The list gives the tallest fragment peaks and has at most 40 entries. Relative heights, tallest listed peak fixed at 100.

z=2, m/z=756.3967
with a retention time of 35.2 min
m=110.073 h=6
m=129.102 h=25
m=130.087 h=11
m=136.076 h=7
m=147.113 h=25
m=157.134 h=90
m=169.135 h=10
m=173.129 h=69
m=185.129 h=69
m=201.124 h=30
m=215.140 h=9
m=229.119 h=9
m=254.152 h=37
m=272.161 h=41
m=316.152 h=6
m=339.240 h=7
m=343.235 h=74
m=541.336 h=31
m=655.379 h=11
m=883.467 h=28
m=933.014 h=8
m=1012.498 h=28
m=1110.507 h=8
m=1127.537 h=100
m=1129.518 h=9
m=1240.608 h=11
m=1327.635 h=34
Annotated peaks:
mz,ion
1127.537,y10+
157.134,a2+
343.235,y3+
173.129,LS-CO internal
185.129,b2+
272.161,b3+
254.152,b3-H2O+
541.336,y5+
201.124,LS internal
1012.498,y9+
883.467,y8+
147.113,y1+
129.102,y1-H2O+
655.379,y6+
1240.608,y11+
130.087,y1-NH3+
229.119,ID internal
1110.507,y10-NH3+
316.152,SID internal
Possible sequences: {"ALSIDENNNPTPVK": "99%"}
Modified residues: none
Precursor mass error: +10.6 ppm
Cleavages seen: 9 of 13
Protein match: VWFA domain-containing protein (DDB_G0269482, Q55DY0)
Location: 580-593
Taxon: Dictyostelium discoideum
Measured neutral mass: 1510.779 Da
Residues the ladder does not order: A1-L2, P10-T11, P12-V13

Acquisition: The origin of the sample is Dictyostelium discoideum. Digest: trypsin. Precursors were fragmented using HCD; instrument: Q Exactive.